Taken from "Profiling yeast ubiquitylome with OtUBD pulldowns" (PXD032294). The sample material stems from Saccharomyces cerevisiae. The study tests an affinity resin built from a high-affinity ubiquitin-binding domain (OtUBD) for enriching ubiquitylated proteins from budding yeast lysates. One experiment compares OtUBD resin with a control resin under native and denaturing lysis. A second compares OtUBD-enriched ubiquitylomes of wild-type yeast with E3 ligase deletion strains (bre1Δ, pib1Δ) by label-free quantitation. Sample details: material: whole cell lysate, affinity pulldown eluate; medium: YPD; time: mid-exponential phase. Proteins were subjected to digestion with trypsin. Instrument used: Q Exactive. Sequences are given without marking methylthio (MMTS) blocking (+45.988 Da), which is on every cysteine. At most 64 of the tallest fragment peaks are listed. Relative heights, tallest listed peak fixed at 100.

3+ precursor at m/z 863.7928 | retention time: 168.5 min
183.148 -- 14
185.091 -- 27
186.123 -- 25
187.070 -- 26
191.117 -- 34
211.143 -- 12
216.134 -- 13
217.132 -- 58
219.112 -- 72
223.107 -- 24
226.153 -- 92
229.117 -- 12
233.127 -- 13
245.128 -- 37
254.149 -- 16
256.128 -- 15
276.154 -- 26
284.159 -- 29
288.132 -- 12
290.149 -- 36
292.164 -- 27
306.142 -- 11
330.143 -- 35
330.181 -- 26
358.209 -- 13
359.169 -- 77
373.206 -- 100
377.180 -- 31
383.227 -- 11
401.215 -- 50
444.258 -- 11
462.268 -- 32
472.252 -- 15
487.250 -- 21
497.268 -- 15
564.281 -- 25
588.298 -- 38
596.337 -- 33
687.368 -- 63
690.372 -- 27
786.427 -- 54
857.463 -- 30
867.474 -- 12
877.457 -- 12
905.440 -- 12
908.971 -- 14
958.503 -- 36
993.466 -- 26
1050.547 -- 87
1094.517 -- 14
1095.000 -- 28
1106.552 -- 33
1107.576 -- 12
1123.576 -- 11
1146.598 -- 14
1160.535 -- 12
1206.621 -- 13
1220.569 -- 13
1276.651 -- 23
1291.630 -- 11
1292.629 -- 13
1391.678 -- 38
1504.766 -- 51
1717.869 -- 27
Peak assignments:
564.281	y5
993.466	y9
1106.552	y10
1276.651	y12
1391.678	y13
1504.766	y14
1717.869	y16
908.971	y17 2+
958.503	y18 2+
1050.547	y20 2+
219.112	b2
290.149	b3
377.180	b4
359.169	b4-H2O
472.252	b5-H2O
191.117	a2
284.159	internal PSV
383.227	internal PSVV
497.268	internal PSVVN
596.337	internal PSVVNV
Sequences that fit: {"FAASIPSVVNVLDAVIKADDTMNAK": "99%"}
Modified residues: none; Monoisotopic mass: 2588.3520 Da; Precursor error: +1.8 ppm; Bonds covered: 13 of 24; Order taken from the database: F1-A2, P6-S7, N10-V11, A14-V15, K17-D20, T21-K25